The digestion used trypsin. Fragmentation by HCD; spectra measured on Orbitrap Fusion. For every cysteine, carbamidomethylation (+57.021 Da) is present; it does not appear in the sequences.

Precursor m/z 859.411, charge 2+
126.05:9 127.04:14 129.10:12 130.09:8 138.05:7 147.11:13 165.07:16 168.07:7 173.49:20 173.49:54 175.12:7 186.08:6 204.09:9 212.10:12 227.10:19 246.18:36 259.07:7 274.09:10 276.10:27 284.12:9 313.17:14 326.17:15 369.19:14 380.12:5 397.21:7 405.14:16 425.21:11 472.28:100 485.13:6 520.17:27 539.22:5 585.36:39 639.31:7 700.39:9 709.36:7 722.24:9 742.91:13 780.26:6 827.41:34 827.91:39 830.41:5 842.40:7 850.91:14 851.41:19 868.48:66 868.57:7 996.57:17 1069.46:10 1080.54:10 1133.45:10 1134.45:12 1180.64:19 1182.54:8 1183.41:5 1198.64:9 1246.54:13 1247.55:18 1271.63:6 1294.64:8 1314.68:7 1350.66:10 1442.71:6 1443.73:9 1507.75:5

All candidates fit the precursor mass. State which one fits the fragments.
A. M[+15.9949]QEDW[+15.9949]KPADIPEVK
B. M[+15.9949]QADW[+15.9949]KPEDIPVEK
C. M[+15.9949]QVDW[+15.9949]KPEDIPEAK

Option: A; peptide: M[+15.9949]QEDW[+15.9949]KPADIPEVK. Tally of matched b and y ions: 15 for A, 8 for B and 3 for C.

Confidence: 90%
Labelled peaks:
ion	m/z
y1	147.11
y2	246.18
y4	472.28
y5	585.36
y6	700.39
y8	868.48
y9	996.57
y10	1198.64
y12	1442.71
b2	276.10
b3	405.14
b4	520.17
b5	722.24
b9	1133.45
b10	1246.54
y1-H2O	129.10
y1-NH3	130.09
y10-H2O	1180.64
b2-CH4SO	212.10
b2-NH3	259.07
b9-CH4SO	1069.46
b10-CH4SO	1182.54
prec-CH4SO++	827.41
int PE	227.10
int PAD	284.12
int DIP	326.17
int PADI	397.21
prec-CH4SO++ isotope	827.91
b9 isotope	1134.45
b10 isotope	1247.55